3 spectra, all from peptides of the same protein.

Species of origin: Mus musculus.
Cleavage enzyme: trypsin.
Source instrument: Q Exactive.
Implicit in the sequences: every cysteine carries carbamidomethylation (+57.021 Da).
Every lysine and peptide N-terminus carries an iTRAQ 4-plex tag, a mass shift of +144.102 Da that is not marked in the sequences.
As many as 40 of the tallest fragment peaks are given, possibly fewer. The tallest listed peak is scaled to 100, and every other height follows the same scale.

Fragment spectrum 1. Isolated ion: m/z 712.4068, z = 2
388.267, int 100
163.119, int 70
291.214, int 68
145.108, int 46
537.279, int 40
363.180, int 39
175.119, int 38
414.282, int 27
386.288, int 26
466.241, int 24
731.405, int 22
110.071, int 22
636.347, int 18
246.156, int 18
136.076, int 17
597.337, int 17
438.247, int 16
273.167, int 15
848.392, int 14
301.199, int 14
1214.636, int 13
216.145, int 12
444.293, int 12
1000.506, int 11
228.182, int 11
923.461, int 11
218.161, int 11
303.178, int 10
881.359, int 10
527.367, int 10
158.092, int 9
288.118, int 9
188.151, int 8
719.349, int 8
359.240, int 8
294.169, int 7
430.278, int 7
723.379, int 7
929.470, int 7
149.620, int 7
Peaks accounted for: y1 at 291.21 | y2 at 388.27 | b1 at 216.15 | b2 at 303.18 | b3 at 466.24 | b4 at 537.28 | b5 at 636.35 | b6 at 723.38 | b8 at 923.46 | a1 at 188.15 | a3 at 438.25 | int SEA at 288.12 | immonium Y at 136.08 | tag ion at 145.11
Shortlist:
1. ASYAVSEAIPK (confidence 99%)

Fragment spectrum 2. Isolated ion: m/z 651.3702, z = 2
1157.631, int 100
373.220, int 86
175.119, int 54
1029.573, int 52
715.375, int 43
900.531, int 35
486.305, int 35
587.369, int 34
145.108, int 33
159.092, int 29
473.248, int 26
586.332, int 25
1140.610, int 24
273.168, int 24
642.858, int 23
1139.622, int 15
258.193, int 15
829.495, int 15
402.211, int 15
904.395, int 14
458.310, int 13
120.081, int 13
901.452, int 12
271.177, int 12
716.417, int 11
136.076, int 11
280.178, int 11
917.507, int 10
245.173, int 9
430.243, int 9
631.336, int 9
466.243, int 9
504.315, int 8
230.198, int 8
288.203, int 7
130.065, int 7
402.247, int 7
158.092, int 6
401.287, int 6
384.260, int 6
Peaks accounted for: y1 at 175.12 | y2 at 288.20 | y3 at 401.29 | y4 at 587.37 | y6 at 829.50 | y7 at 900.53 | y8 at 1029.57 | b1 at 273.17 | b2 at 402.21 | b3 at 473.25 | b4 at 586.33 | b5 at 715.38 | b6 at 901.45 | y1-NH3 at 158.09 | y2-NH3 at 271.18 | y3-NH3 at 384.26 | a1 at 245.17 | precursor-NH3(2+) at 642.86 | immonium W at 159.09 | tag ion at 145.11
Shortlist:
1. QEALEWLIR (confidence 99%)

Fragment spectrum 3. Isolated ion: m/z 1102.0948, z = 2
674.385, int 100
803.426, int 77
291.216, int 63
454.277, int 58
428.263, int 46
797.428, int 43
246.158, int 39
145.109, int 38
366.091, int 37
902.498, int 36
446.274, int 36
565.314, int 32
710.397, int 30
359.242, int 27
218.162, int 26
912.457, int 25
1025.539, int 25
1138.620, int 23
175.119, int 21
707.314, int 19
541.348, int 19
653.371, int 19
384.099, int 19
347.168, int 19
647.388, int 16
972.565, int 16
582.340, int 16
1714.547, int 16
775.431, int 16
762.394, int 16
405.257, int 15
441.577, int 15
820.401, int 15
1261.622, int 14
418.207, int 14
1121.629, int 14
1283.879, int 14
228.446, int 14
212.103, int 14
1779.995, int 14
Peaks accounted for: y1 at 291.22 | y2 at 454.28 | y3 at 582.34 | y4 at 653.37 | y5 at 710.40 | y6 at 797.43 | y7 at 912.46 | y8 at 1025.54 | y9 at 1138.62 | b1 at 246.16 | b2 at 359.24 | b3 at 446.27 | b5 at 674.39 | b6 at 803.43 | b7 at 902.50 | y3-NH3 at 565.31 | b3-H2O at 428.26 | b4-H2O at 541.35 | a1 at 218.16 | a6 at 775.43 | tag ion at 145.11
Shortlist:
1. TLSLDEVYLIDSGAQYK (confidence 99%)

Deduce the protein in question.
Xaa-Pro aminopeptidase 1 (Xpnpep1, Q6P1B1).

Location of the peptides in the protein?
ASYAVSEAIPK (294-304), TLSLDEVYLIDSGAQYK (405-421), QEALEWLIR (606-614).

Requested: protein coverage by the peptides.
Together they cover 37 out of 623 residues (6%).